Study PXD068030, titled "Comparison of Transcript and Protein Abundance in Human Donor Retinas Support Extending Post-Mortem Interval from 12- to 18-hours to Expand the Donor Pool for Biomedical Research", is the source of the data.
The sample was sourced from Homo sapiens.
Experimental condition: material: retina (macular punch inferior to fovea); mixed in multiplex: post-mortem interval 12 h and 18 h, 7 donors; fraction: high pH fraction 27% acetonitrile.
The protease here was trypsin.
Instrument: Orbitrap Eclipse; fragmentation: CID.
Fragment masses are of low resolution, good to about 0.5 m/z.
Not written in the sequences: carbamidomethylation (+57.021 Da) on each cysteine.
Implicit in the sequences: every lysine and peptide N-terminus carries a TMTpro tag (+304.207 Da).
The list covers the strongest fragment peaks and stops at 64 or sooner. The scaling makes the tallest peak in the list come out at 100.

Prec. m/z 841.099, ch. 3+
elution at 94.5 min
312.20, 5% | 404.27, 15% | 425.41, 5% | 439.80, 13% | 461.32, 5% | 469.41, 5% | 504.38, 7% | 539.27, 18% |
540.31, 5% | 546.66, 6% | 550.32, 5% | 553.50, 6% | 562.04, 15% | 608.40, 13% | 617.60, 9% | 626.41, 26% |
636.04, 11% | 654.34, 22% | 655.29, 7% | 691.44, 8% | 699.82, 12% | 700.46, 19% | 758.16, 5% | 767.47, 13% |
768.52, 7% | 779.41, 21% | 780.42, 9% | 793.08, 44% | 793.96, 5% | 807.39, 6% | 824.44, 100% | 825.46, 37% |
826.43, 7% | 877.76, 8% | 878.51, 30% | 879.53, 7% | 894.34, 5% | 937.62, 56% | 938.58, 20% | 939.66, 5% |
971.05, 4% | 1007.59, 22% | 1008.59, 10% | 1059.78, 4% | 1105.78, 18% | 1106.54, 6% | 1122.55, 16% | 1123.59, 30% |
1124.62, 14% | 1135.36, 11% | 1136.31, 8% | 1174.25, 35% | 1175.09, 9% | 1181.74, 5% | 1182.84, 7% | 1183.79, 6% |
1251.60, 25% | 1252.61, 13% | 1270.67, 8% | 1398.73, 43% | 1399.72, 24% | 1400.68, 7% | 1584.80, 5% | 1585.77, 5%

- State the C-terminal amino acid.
  Arginine (R).

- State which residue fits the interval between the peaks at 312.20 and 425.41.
  The residue matching the gap of 113.21 is leucine or isoleucine (L/I), residue mass 113.08.

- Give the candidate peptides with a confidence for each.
  VGFGNVEDEFWLGLDNIHR, probability 99%

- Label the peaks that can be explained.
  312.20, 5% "y2" | 404.27, 15% "b1" | 425.41, 5% "y3" | 439.80, 13% "b6²⁺" | 461.32, 5% "b2" | 469.41, 5% "y8²⁺" | 504.38, 7% "unassigned" | 539.27, 18% "y4" |
540.31, 5% "y4+i" | 546.66, 6% "unassigned" | 550.32, 5% "unassigned" | 553.50, 6% "y9-H2O²⁺" | 562.04, 15% "b8²⁺ or y9²⁺" | 608.40, 13% "b3" | 617.60, 9% "b9-H2O²⁺" | 626.41, 26% "b9²⁺" |
636.04, 11% "y10²⁺" | 654.34, 22% "y5" | 655.29, 7% "y5+i" | 691.44, 8% "unassigned" | 699.82, 12% "b10²⁺" | 700.46, 19% "y11²⁺" | 758.16, 5% "y12²⁺" | 767.47, 13% "y6" |
768.52, 7% "y6+i" | 779.41, 21% "b5" | 780.42, 9% "b5+i" | 793.08, 44% "b11²⁺" | 793.96, 5% "unassigned" | 807.39, 6% "y7-NH3" | 824.44, 100% "y7" | 825.46, 37% "y7+i" |
826.43, 7% "unassigned" | 877.76, 8% "b13²⁺" | 878.51, 30% "b6" | 879.53, 7% "b6+i" | 894.34, 5% "unassigned" | 937.62, 56% "y8" | 938.58, 20% "y8+i" | 939.66, 5% "unassigned" |
971.05, 4% "unassigned" | 1007.59, 22% "b7" | 1008.59, 10% "b7+i" | 1059.78, 4% "y18²⁺" | 1105.78, 18% "b17²⁺" | 1106.54, 6% "unassigned" | 1122.55, 16% "b8" | 1123.59, 30% "y9" |
1124.62, 14% "y9+i" | 1135.36, 11% "unassigned" | 1136.31, 8% "unassigned" | 1174.25, 35% "b18²⁺" | 1175.09, 9% "unassigned" | 1181.74, 5% "unassigned" | 1182.84, 7% "unassigned" | 1183.79, 6% "unassigned" |
1251.60, 25% "b9" | 1252.61, 13% "b9+i" | 1270.67, 8% "y10" | 1398.73, 43% "b10" | 1399.72, 24% "unassigned" | 1400.68, 7% "unassigned" | 1584.80, 5% "b11" | 1585.77, 5% "b11+i"